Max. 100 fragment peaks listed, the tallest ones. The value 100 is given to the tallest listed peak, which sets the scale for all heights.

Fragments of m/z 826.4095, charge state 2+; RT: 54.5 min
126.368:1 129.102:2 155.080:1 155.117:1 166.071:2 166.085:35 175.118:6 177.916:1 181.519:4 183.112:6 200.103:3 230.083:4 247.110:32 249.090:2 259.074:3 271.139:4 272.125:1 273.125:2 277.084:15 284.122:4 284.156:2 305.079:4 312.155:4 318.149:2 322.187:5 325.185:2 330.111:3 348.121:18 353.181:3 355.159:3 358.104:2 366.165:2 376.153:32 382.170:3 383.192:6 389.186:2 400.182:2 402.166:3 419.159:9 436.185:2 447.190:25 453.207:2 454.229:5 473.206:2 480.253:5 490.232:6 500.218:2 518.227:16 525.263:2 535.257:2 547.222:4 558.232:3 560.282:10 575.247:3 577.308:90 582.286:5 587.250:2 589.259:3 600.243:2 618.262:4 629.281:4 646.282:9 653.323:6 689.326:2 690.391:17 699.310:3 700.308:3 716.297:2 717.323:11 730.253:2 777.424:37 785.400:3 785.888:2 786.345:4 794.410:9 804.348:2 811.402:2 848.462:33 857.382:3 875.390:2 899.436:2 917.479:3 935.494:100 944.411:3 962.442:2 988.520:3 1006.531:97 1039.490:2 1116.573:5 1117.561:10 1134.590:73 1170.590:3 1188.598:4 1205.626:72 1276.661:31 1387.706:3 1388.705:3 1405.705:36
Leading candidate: VM(ox)EAAQASASLPGTFR (very strong)
PTMs: oxidation on M2
Calculated monoisotopic mass: 1650.8036 Da
Mass error: +0.5 ppm
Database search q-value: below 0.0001
From protein: Rhomboid-like protein 11 (KIW84_060966, A0A9D4W142)
Organism: Pisum sativum
Measured neutral mass: 1650.804 Da
Peaks accounted for: internal-PG (155.080) | y1 (175.118) | b2-CH4SO (183.112) | internal-AQ (200.103) | b2 (247.110) | internal-M(ox)E-CO (249.090) | internal-M(ox)E-H2O (259.074) | internal-AAQ (271.139) | internal-EAA (272.125) | internal-M(ox)E (277.084) | b3-CH4SO (312.155) | y2 (322.187) | internal-M(ox)EA-H2O (330.111) | internal-M(ox)EA (348.121) | b3 (376.153) | b4-CH4SO (383.192) | internal-EAAQ (400.182) | internal-M(ox)EAA (419.159) | b4 (447.190) | b5-CH4SO (454.229) | y4 (480.253) | a5 (490.232) | b5-H2O (500.218) | b5 (518.227) | y5-NH3 (560.282) | y5 (577.308) | b6-CH4SO (582.286) | b6 (646.282) | b7-CH4SO (653.323) | a7 (689.326) | y6 (690.391) | b7-H2O (699.310) | b7 (717.323) | y7 (777.424) | b8-H2O (786.345) | precursor-CH4SO^2 (794.410) | b8 (804.348) | y8 (848.462) | b9-H2O (857.382) | b9 (875.390) | y9-H2O (917.479) | y9 (935.494) | b10-H2O (944.411) | y10-H2O (988.520) | y10 (1006.531) | y11-H2O (1116.573) | y11-NH3 (1117.561) | y11 (1134.590) | y12-NH3 (1188.598) | y12 (1205.626) | y13 (1276.661) | y14-H2O (1387.706) | y14-H2O M+1 (1388.705) | y14 (1405.705)

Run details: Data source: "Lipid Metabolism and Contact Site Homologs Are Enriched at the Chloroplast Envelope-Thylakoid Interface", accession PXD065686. Taxon: Lathyrus oleraceus. Sample details: material: chloroplast membrane fraction; extract: sucrose gradient membrane fraction, in-gel tryptic digest. The protease used was trypsin. Spectra were acquired on Orbitrap Eclipse.